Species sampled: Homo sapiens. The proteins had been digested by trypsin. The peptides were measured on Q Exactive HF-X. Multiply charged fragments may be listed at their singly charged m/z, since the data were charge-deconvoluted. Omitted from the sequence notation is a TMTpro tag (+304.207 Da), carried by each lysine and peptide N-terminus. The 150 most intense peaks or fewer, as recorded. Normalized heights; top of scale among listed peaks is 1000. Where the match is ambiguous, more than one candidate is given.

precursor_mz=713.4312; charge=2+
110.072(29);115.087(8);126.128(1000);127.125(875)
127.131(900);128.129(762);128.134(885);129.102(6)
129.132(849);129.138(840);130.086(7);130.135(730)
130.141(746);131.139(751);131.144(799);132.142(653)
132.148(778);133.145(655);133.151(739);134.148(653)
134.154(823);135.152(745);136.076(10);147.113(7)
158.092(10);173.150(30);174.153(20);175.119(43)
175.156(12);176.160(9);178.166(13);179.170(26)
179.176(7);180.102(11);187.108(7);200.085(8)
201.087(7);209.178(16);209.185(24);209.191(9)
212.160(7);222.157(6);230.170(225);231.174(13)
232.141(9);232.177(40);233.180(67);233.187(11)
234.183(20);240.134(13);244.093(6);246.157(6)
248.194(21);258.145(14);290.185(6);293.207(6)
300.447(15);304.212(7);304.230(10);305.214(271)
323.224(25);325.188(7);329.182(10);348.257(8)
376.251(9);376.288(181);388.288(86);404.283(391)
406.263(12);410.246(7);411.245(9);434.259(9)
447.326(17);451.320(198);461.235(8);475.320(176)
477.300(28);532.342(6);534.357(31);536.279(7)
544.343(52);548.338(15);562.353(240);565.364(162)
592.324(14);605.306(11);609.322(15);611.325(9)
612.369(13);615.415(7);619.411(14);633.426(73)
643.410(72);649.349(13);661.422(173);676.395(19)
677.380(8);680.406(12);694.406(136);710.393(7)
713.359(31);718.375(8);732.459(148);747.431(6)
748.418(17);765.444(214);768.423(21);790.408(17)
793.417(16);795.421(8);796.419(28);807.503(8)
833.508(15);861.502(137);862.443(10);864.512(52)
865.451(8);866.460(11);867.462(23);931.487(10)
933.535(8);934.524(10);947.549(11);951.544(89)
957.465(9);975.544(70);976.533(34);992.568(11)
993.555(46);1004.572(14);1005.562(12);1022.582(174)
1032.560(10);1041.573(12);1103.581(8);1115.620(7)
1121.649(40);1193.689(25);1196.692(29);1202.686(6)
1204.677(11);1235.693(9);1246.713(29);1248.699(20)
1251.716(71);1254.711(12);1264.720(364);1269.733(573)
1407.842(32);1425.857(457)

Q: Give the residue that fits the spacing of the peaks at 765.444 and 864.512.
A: Spacing 99.068 -> valine (V), residue mass 99.068.

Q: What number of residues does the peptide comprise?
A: 8 residues in total.

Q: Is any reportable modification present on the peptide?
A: No.

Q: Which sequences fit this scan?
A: VASVAENK
Estimated confidence: almost certain
Alternatives: none found

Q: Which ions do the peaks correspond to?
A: 451.32 is y(1); 565.36 is y(2); 694.41 is y(3); 765.44 is y(4); 864.51 is y(5); 951.54 is y(6); 1022.58 is y(7); 404.28 is b(1); 475.32 is b(2); 562.35 is b(3); 661.42 is b(4); 732.46 is b(5); 861.50 is b(6); 975.54 is b(7); 548.34 is y(2)-NH3; 676.40 is y(3)-H2O; 677.38 is y(3)-NH3; 747.43 is y(4)-H2O; 748.42 is y(4)-NH3; 933.54 is y(6)-H2O; 934.52 is y(6)-NH3; 1004.57 is y(7)-H2O; 1005.56 is y(7)-NH3; 544.34 is b(3)-H2O; 643.41 is b(4)-H2O; 376.29 is a(1); 447.33 is a(2); 534.36 is a(3); 633.43 is a(4); 833.51 is a(6); 947.55 is a(7); 1425.86 is precursor; 187.11 is SV internal; 201.09 is AE internal; 240.13 is ASV-H2O internal; 244.09 is EN internal; 258.15 is ASV internal; 329.18 is ASVA internal; 305.21 is tag ion; 126.13 is tag reporter; 127.13 is tag reporter; 127.13 is tag reporter; 128.13 is tag reporter; 128.13 is tag reporter; 129.13 is tag reporter; 129.14 is tag reporter; 130.14 is tag reporter; 130.14 is tag reporter; 131.14 is tag reporter; 131.14 is tag reporter; 132.14 is tag reporter; 132.15 is tag reporter; 133.15 is tag reporter; 133.15 is tag reporter; 134.15 is tag reporter; 134.15 is tag reporter; 135.15 is tag reporter